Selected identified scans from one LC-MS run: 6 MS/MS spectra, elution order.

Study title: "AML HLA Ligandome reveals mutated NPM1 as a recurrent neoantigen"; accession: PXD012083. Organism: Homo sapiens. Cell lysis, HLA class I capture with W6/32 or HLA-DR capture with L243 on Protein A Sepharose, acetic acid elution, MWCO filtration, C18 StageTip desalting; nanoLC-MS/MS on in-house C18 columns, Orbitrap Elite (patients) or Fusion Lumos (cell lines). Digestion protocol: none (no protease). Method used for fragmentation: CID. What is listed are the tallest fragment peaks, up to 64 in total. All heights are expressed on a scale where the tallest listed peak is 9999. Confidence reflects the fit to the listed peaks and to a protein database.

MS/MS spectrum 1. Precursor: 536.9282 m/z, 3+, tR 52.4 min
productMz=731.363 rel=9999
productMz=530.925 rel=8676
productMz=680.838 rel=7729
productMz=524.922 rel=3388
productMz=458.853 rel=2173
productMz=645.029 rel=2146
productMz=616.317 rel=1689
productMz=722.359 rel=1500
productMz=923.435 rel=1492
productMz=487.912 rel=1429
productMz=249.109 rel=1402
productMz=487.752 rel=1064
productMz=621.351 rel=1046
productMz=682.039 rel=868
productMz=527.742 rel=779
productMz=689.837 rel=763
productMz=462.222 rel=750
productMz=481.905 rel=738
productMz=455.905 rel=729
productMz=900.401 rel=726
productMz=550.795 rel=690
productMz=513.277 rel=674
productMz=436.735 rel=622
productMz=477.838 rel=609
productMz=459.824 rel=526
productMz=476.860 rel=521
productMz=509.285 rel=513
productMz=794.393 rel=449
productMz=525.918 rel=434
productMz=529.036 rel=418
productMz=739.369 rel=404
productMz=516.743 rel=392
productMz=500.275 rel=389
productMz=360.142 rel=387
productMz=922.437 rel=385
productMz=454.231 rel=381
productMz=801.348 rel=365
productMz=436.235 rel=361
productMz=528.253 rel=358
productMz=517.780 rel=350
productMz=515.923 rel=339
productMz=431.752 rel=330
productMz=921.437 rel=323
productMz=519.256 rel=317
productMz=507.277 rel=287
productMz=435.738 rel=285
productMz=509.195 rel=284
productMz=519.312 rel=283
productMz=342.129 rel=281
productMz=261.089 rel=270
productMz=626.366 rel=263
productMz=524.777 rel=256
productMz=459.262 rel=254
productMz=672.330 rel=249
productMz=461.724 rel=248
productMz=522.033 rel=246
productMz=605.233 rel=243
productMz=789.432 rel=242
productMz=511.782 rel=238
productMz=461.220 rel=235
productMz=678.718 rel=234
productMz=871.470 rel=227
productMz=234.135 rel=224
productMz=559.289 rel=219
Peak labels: 249.109 -> y2, 261.089 -> internal-ME, 360.142 -> y3-H2O, 500.275 -> b9²⁺, 509.195 -> y4, 516.743 -> y9-H2O²⁺, 530.925 -> p-H2O³⁺, 550.795 -> b10²⁺, 559.289 -> b5, 616.317 -> b11²⁺, 672.330 -> b12-NH3²⁺, 680.838 -> b12²⁺, 689.837 -> y12²⁺, 722.359 -> b13-H2O²⁺, 731.363 -> b13²⁺, 739.369 -> y13²⁺
Candidates:
1. MVAKEARNVTMETE (confident, 99%)

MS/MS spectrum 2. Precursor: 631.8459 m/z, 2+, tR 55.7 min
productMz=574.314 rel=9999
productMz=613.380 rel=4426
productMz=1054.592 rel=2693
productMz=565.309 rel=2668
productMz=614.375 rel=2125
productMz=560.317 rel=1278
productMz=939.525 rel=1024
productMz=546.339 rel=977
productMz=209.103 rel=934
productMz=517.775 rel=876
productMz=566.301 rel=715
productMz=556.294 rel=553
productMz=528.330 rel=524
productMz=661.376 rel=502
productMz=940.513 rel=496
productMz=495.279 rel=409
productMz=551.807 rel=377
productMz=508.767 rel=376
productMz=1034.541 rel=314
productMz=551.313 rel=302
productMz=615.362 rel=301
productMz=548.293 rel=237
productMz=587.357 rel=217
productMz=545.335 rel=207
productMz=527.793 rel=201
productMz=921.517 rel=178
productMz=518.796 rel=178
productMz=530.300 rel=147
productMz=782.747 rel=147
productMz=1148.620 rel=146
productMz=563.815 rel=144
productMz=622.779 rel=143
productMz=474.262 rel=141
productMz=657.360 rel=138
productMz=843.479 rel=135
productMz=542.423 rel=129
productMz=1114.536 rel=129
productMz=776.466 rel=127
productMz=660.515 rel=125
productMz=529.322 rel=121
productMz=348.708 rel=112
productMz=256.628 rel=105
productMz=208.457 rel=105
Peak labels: 209.103 -> b2, 508.767 -> b11-H2O²⁺, 517.775 -> b11²⁺, 518.796 -> y11-H2O²⁺, 527.793 -> y11²⁺, 548.293 -> b6, 565.309 -> b12-H2O²⁺, 574.314 -> b12²⁺, 661.376 -> b7, 939.525 -> y10-H2O, 940.513 -> y10-NH3, 1034.541 -> b11, 1054.592 -> y11
Candidates:
1. HAPGKGLSQSALP (probable, 90%)

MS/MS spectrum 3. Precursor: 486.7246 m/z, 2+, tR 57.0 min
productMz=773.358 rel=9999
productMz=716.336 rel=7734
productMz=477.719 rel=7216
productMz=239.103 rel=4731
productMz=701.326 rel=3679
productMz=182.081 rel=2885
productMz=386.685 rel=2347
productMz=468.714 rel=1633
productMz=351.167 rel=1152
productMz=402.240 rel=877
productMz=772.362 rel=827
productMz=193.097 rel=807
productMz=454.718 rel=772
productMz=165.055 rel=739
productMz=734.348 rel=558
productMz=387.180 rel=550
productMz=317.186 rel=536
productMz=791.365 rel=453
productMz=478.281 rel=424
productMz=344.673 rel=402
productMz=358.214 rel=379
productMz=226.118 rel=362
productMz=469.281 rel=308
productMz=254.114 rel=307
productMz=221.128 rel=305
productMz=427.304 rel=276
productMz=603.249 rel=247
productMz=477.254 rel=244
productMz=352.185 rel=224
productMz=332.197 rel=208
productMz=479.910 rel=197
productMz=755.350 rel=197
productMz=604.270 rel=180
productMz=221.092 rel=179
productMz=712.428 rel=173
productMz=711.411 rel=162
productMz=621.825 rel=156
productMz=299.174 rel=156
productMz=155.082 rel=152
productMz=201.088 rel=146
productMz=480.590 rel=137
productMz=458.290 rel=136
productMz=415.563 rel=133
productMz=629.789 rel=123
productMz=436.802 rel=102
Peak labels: 182.081 -> y1, 201.088 -> b2, 221.092 -> y2-H2O, 239.103 -> y2, 254.114 -> b3-H2O, 351.167 -> y6²⁺, 352.185 -> y3, 386.685 -> y7²⁺, 387.180 -> b8-H2O²⁺, 477.719 -> p-H2O²⁺, 603.249 -> b6-H2O, 604.270 -> y5, 701.326 -> y6, 716.336 -> b7-H2O, 734.348 -> b7, 772.362 -> y7, 773.358 -> b8-H2O, 791.365 -> b8
Candidates:
1. EAAPHDIGY (confident, 99%)

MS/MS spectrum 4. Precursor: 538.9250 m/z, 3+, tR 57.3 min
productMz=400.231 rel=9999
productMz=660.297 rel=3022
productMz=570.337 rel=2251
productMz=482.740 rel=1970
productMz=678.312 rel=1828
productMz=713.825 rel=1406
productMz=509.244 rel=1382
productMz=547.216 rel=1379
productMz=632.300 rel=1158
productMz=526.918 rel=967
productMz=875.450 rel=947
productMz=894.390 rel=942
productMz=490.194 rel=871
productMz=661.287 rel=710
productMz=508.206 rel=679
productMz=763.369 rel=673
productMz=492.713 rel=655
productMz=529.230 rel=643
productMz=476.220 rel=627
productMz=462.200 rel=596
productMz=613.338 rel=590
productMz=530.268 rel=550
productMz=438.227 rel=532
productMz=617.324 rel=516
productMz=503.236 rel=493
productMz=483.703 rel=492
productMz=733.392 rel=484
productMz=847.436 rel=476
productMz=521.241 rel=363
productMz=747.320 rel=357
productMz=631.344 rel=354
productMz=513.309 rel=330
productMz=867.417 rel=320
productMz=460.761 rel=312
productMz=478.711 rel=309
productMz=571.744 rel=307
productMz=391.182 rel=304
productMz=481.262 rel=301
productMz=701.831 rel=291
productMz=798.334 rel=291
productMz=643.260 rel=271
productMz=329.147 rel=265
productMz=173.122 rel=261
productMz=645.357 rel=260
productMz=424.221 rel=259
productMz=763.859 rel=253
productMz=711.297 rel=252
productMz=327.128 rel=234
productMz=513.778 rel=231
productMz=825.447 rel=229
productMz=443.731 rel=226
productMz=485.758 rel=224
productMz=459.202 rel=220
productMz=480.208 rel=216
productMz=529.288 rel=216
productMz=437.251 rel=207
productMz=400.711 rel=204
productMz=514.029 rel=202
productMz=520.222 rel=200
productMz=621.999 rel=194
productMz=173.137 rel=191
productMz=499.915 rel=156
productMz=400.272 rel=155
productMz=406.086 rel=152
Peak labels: 400.711 -> y8-NH3²⁺, 443.731 -> y9-H2O²⁺, 483.703 -> b9-H2O²⁺, 492.713 -> b9²⁺, 571.744 -> b11²⁺, 613.338 -> y7-H2O, 631.344 -> y7, 678.312 -> b13²⁺, 701.831 -> y14-H2O²⁺, 711.297 -> b7, 713.825 -> b14²⁺, 763.369 -> b15²⁺, 798.334 -> b8
Candidates:
1. GHQTSAESWGTGRAVA (probable, 90%)

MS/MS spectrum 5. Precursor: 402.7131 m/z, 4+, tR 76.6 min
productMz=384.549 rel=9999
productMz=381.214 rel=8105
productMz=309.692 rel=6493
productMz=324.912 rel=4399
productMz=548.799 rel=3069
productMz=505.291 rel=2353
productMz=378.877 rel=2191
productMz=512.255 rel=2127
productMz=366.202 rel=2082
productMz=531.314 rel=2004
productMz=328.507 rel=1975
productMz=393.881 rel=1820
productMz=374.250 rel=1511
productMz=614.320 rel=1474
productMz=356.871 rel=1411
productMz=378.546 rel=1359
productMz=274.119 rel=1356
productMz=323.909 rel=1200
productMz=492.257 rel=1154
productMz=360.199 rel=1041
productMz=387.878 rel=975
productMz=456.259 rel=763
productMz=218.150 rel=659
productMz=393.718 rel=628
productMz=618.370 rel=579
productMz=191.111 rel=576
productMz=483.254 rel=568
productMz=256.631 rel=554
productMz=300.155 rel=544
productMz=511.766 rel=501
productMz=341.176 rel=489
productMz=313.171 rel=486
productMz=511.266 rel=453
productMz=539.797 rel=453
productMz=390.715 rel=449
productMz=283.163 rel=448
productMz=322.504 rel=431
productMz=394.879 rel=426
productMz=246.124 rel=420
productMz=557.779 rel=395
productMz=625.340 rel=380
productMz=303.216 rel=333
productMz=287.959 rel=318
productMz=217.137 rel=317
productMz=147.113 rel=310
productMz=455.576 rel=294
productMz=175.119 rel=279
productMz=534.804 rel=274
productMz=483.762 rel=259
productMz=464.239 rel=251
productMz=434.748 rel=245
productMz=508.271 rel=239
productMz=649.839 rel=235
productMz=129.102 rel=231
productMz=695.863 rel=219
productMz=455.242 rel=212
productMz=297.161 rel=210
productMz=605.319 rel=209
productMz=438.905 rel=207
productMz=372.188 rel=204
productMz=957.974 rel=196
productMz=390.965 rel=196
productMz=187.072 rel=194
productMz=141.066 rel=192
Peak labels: 129.102 -> y1-H2O, 147.113 -> y1, 191.111 -> y3²⁺, 218.150 -> y2, 256.631 -> y4²⁺, 297.161 -> b5²⁺, 313.171 -> y5²⁺, 328.507 -> b8³⁺, 366.202 -> b9³⁺, 381.214 -> y3, 434.748 -> b7²⁺, 456.259 -> b4, 464.239 -> b11³⁺, 483.254 -> b8-H2O²⁺, 492.257 -> b8²⁺, 508.271 -> y8²⁺, 512.255 -> y4, 539.797 -> b9-H2O²⁺, 548.799 -> b9²⁺, 605.319 -> b10-H2O²⁺, 614.320 -> b10²⁺, 625.340 -> y5
Candidates:
1. ARLDHKFDLMYAK (confident, 99%)

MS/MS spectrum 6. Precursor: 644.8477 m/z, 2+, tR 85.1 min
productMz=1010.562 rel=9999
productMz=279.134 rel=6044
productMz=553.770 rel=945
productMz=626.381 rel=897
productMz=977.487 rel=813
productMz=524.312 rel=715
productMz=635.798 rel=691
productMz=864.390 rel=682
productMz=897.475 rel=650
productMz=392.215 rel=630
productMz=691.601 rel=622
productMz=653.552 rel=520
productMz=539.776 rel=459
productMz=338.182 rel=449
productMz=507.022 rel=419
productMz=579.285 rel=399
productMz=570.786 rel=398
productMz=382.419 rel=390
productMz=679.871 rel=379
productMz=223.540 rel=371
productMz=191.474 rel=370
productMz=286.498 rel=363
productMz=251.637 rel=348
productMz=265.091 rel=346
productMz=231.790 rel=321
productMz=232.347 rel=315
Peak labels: 279.134 -> y2, 392.215 -> y3, 524.312 -> b6, 897.475 -> b10, 1010.562 -> b11
Candidates:
1. APGKGLSQSALPY (probable, 90%)